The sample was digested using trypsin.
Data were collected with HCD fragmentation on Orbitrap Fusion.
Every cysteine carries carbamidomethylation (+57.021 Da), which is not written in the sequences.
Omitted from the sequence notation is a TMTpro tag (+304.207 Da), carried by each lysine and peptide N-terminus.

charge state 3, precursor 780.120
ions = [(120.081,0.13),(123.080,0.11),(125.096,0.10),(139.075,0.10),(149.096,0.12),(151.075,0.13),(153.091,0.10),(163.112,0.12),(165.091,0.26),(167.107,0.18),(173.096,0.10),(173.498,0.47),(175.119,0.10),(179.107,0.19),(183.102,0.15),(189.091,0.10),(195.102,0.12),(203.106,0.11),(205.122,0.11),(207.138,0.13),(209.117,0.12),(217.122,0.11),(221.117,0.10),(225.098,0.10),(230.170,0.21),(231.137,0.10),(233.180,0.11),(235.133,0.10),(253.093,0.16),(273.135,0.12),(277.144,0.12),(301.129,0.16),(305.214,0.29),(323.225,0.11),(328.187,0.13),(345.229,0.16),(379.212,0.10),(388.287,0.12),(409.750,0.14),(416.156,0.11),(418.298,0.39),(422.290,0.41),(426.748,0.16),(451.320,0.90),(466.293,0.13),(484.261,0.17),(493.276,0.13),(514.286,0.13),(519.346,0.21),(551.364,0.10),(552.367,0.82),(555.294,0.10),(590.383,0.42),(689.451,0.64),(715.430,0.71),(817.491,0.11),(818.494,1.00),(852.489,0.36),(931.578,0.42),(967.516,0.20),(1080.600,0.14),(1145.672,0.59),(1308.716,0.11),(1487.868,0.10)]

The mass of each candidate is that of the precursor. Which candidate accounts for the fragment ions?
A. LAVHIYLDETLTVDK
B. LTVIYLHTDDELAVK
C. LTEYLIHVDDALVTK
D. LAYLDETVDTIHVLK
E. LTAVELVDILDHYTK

It is E, LTAVELVDILDHYTK. Matched ions (b and y): 2 for A, 3 for B, 4 for C, 2 for D and 16 for E.

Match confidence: 99%
Fragment matches: y1 (451.320) | y2 (552.367) | y3 (715.430) | y4 (852.489) | y4^2 (426.748) | y5 (967.516) | y5^2 (484.261) | y6 (1080.600) | y8 (1308.716) | b1 (418.298) | b2 (519.346) | b3 (590.383) | b4 (689.451) | b5 (818.494) | b6 (931.578) | b8 (1145.672) | int(DH-CO) (225.098) | int(DH) (253.093) | int(HY-CO) (273.135) | int(HY) (301.129) | int(LVD) (328.187) | int(DHY) (416.156) | cleaved tag (305.214)